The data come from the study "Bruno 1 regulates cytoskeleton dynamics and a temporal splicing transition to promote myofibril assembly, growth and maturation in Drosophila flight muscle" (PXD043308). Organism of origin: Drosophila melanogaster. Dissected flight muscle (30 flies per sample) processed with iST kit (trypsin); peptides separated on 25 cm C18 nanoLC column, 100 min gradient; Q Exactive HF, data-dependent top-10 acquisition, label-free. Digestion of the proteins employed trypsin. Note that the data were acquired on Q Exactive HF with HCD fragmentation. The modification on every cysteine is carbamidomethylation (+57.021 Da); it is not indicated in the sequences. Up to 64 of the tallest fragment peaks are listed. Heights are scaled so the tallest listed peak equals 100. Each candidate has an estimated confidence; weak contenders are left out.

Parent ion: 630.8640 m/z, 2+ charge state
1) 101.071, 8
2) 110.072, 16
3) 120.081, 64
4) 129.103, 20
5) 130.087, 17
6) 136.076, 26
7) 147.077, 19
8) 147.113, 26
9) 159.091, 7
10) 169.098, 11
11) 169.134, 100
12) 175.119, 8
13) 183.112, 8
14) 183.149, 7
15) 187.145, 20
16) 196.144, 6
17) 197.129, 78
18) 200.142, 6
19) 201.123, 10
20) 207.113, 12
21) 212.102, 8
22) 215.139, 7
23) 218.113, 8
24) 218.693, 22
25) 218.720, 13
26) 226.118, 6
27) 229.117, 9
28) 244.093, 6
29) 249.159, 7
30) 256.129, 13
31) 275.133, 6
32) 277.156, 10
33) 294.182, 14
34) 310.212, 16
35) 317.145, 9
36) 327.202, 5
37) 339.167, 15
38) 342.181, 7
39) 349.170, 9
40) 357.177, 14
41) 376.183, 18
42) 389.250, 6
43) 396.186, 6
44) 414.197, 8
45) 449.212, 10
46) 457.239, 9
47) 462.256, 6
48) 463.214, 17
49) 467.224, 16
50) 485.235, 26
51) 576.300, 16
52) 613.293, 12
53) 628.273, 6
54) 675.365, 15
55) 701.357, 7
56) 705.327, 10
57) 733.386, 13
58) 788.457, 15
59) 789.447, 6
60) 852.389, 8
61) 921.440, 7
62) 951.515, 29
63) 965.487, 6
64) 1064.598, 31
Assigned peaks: 169.134 [a_2]; 197.129 [b_2]; 1064.598 [y_9]; 951.515 [y_8]; 136.076 [Y immonium]; 147.113 [y_1]; 129.103 [y_1-H2O]; 130.087 [y_1-NH3]; 310.212 [b_3]; 576.300 [y_5]; 675.365 [y_6]; 788.457 [y_7]; 349.170 [y_3]; 462.256 [y_4]; 327.202 [int. LVN]
What it could be: {"PVIYLVNLSDK": 0.99}
PTMs: none | Calculated monoisotopic mass: 1259.7125 Da | Share of listed intensity explained: 42% | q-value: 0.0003 | Measured neutral mass: 1259.713 Da